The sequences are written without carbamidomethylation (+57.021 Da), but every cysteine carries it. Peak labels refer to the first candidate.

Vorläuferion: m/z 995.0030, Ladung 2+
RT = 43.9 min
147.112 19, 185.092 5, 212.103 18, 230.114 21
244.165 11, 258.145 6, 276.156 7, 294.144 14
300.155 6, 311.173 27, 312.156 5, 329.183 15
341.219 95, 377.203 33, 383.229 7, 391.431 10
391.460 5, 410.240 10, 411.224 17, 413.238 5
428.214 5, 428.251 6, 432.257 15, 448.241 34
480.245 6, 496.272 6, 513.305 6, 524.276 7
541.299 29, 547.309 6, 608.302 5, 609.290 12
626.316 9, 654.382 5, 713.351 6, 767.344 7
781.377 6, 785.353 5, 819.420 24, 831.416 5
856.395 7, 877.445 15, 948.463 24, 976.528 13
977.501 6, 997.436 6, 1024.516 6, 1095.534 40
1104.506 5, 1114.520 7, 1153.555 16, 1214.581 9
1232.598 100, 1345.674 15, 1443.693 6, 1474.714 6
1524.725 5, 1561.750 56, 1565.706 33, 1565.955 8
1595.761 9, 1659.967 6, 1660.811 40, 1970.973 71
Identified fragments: y1 = 147.112, b2-H2O = 212.103, b2 = 230.114, y2-H2O = 258.145, y2 = 276.156, b3-H2O = 311.173, b3-NH3 = 312.156, b3 = 329.183, y3 = 377.203, b4-H2O = 410.240, b4-NH3 = 411.224, b4 = 428.251, y4 = 448.241, y5 = 547.309, b6-H2O = 626.316, y14++ = 781.377, y8 = 819.420, b8-NH3 = 877.445, y9 = 948.463, b9-NH3 = 1024.516, y10 = 1095.534, b10-NH3 = 1153.555, y11-H2O = 1214.581, y11 = 1232.598, y12 = 1345.674, y13 = 1474.714, b14-NH3 = 1524.725, y14 = 1561.750, b15-NH3 = 1595.761, y15 = 1660.811
Peptide call: QTVVSEIHFEGNTVATEK
Est. probability: 0.99
Modified residues: none | Elemental formula: C86H137N23O31 | Precursor mass error: +3.2 ppm | Cleavages seen: 14 of 17 | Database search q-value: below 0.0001 | Residues the ladder does not order: Q1-T2, G11-T13

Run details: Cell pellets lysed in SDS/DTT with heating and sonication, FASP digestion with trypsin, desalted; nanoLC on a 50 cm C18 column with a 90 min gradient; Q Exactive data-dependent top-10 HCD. Conditions of this sample: organism: Treponema phagedenis; material: cell pellet. Peptides were generated by digestion with trypsin. The experiment used Q Exactive as its mass spectrometer.